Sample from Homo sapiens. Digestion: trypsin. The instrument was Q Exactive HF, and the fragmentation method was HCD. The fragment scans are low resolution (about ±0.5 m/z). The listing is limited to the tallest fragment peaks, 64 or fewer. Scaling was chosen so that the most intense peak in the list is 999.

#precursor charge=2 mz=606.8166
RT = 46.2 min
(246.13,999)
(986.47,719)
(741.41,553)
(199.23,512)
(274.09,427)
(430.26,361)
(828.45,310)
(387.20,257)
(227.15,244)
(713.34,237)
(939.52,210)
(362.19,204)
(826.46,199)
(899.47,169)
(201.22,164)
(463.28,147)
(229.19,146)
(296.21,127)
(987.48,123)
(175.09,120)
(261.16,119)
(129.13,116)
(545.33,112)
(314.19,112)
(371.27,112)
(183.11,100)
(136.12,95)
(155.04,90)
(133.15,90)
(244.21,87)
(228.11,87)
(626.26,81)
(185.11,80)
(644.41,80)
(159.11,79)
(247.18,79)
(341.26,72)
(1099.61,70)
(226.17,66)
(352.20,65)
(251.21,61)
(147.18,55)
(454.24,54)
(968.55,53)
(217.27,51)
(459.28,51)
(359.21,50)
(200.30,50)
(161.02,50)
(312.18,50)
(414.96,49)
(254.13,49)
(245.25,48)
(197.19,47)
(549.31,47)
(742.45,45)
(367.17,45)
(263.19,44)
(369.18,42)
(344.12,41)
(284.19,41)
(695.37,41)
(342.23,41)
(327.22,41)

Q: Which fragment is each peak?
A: 147.18: y1, 261.16: y2, 362.19: y3, 463.28: y4, 626.26: y5, 713.34: y6, 826.46: y7, 939.52: y8, 274.09: b2, 387.20: b3, 129.13: y1-H2O, 244.21: y2-NH3, 344.12: y3-H2O, 695.37: y6-H2O, 369.18: b3-H2O, 133.15: a1, 246.13: a2, 359.21: a3, 136.12: immonium Y

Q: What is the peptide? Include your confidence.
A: C(cam)LLISYTTNK
ID confidence: almost certain, 99%
Could also be: nothing close

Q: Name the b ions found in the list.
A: b2 and b3.

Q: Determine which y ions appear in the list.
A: y1, y2, y3, y4, y5, y6, y7 and y8.

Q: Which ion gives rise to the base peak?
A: m/z 246.13 is labelled a2, which refers to the first 2 residues (CL), charge 1+, minus CO.